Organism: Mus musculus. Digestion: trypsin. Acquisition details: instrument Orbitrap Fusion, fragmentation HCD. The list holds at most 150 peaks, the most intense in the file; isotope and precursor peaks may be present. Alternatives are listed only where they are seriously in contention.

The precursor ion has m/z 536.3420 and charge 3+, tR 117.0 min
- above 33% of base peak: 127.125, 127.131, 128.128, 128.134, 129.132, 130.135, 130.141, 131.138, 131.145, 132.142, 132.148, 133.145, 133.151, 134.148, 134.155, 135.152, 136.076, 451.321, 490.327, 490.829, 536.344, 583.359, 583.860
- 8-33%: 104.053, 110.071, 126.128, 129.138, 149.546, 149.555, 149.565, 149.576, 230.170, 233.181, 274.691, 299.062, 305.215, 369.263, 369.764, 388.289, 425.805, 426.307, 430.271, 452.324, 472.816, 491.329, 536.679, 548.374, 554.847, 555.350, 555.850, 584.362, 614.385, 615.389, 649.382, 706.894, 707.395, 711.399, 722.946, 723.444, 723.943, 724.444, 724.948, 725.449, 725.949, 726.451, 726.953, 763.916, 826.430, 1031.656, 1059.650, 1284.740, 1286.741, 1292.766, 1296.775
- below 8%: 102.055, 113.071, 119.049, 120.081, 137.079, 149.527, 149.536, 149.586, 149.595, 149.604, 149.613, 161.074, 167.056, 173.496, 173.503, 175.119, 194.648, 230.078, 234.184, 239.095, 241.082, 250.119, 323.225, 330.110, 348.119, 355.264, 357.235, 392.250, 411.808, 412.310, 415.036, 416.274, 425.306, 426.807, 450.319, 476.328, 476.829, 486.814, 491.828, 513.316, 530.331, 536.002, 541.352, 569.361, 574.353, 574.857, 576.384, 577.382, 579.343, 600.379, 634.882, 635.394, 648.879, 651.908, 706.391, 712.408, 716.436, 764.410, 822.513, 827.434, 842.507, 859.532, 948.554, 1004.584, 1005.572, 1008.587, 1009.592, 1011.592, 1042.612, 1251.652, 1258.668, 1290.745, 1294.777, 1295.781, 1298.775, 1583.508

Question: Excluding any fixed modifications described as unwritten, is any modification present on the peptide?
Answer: Yes. To report: a TMTpro tag on the N-terminus and a TMTpro tag on K9.

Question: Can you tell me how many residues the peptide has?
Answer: It contains 9 residues.

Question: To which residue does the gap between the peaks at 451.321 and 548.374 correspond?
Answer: The gap equals 97.053 and corresponds to proline (P), which has a residue mass of 97.053.

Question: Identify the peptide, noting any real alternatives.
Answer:
#1 [TMTpro]-RVGLELSPK[TMTpro]	fairly confident

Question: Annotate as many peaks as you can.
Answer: 102.055 imm(E), 126.128 reporter ion, 127.125 reporter ion, 127.131 reporter ion, 128.128 reporter ion, 128.134 reporter ion, 129.132 reporter ion, 129.138 reporter ion, 130.135 reporter ion, 130.141 reporter ion, 131.138 reporter ion, 131.145 reporter ion, 132.142 reporter ion, 132.148 reporter ion, 133.145 reporter ion, 133.151 reporter ion, 134.148 reporter ion, 134.155 reporter ion, 135.152 reporter ion, 274.691 y2 2+, 305.215 intact tag, 357.235 b4-NH3 2+, 430.271 b5 2+, 451.321 y1, 452.324 y1 isotope, 486.814 b6 2+, 530.331 b7 2+, 536.344 precursor 3+, 536.679 precursor 3+ isotope, 548.374 y2, 600.379 b3-NH3, 842.507 b5-NH3, 859.532 b5, 1031.656 a7, 1059.650 b7

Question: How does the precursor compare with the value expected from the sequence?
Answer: Theoretical m/z 536.3427; mass error -1.3 ppm.